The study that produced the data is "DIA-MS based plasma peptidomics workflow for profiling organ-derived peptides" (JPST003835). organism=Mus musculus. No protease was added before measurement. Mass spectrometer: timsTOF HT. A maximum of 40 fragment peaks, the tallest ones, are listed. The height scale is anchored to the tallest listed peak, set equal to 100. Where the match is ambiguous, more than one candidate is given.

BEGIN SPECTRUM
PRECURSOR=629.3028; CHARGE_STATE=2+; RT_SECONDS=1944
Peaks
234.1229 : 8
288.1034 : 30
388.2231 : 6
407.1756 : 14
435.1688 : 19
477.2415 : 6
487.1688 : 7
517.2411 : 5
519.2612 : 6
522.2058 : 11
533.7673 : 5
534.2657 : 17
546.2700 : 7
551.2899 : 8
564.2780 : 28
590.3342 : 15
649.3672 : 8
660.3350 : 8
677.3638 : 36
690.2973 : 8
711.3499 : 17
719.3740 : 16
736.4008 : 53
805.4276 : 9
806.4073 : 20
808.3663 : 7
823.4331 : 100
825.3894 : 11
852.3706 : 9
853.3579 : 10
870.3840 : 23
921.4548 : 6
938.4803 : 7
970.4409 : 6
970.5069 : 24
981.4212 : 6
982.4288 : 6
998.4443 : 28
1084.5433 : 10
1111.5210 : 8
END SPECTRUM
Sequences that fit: {"[+42.0106]-MNFSGKYQLQ": "99%"}
Formula: C56H84N14O17S
Calculated monoisotopic mass: 1256.5860 Da
Matched intensity: 71%
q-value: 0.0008
Organism: Mus musculus
Precursor neutral mass: 1256.591 Da
Order not fixed by the main ion series: G5-K6
Matched peaks:
288.10	b2
388.22	y3
407.18	a3
435.17	b3
477.24	y8-NH3^2
522.21	b4
533.77	y9-H2O^2
534.27	y4-NH3
551.29	y4
690.30	b6-NH3
719.37	y6-NH3
736.40	y6
805.43	y7-H2O
806.41	y7-NH3
823.43	y7
852.37	b7-H2O
853.36	b7-NH3
870.38	b7
970.51	y8
981.42	b8-NH3
982.43	b8-NH3 isotope
998.44	b8
1084.54	y9
1111.52	b9